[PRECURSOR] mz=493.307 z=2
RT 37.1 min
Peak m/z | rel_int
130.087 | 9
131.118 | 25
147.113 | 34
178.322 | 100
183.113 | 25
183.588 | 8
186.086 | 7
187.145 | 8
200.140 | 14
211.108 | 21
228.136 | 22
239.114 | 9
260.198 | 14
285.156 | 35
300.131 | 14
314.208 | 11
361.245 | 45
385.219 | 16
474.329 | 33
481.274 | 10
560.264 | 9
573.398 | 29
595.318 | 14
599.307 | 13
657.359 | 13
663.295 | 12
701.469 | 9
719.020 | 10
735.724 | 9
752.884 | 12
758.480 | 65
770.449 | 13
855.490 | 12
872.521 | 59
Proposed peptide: INGQVITIK (0.99)
Molecular formula: C44H80N12O13
Monoisotopic mass: 984.5968 Da
Share of listed intensity explained: 57%
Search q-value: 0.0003
Precursor neutral mass: 984.599 Da
Order not shown by the fragments: none
What each peak is:
- y1-NH3+, 130.087
- y1+, 147.113
- int. GQ, 186.086
- a2+, 200.140
- b2-NH3+, 211.108
- b2+, 228.136
- y2+, 260.198
- b3+, 285.156
- int. NGQ, 300.131
- int. VIT, 314.208
- y3+, 361.245
- y4+, 474.329
- y5+, 573.398
- y7+, 758.480
- y8-NH3+, 855.490
- y8+, 872.521

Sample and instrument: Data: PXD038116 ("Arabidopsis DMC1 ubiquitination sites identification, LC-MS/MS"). Sample conditions: organism: Arabidopsis thaliana; material: recombinant DMC1 protein purified from Escherichia coli; treatment: in vitro ubiquitination assay. The peptides come from proteins digested with trypsin. Which instrument? Orbitrap Fusion Lumos.